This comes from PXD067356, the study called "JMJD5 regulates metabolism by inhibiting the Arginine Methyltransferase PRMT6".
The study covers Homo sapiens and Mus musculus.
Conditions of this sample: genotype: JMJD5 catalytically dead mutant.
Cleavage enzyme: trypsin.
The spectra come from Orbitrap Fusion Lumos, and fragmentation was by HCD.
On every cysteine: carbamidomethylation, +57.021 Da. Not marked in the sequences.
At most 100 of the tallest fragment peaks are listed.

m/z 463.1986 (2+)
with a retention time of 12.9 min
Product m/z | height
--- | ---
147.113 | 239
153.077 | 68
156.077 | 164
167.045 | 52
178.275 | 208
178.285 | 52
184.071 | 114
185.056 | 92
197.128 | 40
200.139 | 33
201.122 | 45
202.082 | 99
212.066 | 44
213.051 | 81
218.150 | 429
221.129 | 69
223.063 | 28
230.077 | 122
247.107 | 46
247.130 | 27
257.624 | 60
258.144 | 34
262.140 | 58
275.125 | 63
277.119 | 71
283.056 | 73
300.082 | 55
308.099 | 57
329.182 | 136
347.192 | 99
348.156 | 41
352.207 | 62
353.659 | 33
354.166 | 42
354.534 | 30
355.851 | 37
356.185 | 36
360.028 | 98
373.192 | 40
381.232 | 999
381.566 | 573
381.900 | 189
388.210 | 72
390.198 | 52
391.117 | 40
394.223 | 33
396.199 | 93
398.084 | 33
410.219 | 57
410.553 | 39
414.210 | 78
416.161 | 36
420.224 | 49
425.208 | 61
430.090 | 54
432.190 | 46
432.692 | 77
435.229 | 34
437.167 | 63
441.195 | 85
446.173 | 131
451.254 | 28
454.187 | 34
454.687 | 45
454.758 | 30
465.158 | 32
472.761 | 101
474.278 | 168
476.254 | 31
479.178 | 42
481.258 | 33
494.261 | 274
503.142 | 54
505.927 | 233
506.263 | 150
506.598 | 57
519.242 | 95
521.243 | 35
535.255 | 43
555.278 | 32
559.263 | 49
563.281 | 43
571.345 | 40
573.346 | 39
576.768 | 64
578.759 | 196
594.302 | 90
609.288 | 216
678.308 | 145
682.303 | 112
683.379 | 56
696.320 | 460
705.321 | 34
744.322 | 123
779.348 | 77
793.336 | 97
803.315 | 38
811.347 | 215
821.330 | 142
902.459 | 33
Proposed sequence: NDSDFEAK [0.99]
Molecular formula: C38H56N10O17 | Calculated mass: 924.3825 Da | Mass error: +0.2 ppm | Explained intensity: 30% | Bond coverage: 7 of 7 | Residues the ladder does not order: none
Assigned peaks:
y1: 147.113
y2-H2O: 200.139
y2-NH3: 201.122
a2: 202.082
b2-H2O: 212.066
b2-NH3: 213.051
y2: 218.150
b2: 230.077
b3-NH3: 300.082
y3-H2O: 329.182
y3: 347.192
internal FEA: 348.156
prec-NH3^2+: 454.687
y4-H2O: 476.254
internal SDFE: 479.178
y4: 494.261
y5: 609.288
y6-H2O: 678.308
y6: 696.320
y7-H2O: 793.336
y7: 811.347